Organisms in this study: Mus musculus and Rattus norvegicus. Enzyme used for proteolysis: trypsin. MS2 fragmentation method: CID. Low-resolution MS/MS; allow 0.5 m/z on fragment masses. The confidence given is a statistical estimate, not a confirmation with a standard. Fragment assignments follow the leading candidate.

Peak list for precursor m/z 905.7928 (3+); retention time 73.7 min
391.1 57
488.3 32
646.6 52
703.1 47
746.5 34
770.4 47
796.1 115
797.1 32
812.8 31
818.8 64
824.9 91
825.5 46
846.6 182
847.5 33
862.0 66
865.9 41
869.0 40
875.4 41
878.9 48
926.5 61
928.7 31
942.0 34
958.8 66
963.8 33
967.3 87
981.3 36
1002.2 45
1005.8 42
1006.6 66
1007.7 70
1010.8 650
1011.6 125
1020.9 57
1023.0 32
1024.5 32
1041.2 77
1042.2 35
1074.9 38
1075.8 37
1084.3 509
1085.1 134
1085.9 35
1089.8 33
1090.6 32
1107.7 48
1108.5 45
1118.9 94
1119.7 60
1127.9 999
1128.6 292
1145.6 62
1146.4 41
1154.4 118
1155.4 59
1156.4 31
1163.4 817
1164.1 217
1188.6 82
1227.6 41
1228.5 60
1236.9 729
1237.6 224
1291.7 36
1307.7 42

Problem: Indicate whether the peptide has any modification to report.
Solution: None.

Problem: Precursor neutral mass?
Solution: Neutral mass: 2714.357 Da; formula: (m/z − 1.00728) × 3.

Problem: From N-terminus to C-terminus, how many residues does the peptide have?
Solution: It has 23 residues.

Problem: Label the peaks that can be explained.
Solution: 926.5 y8; 1041.2 y9 +D; 1154.4 y10 +L; 796.1 y13++ +WLH; 846.6 y14++ +T; 967.3 y16++ +QL; 1010.8 y17++ +S; 1084.3 y18++ +F; 1127.9 y19++ +S; 1163.4 y20++ +A; 1236.9 y21++ +F; 824.9 y21+++; 391.1 b3 +DQF; 963.8 b16++; 1020.9 b17++ +N; 1118.9 y19-H2O++ or y19-NH3++; 1042.2 y9 isotope; 1155.4 y10 isotope

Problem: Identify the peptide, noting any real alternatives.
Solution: DQFASFSQLTWLHLDHNQISTVK - very strong

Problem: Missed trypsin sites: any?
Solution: None.

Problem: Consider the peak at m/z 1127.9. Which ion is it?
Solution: Ion: y19++. m/z: 1127.9. Corresponds to the last 19 residues (SFSQLTWLHLDHNQISTVK), charge 2+.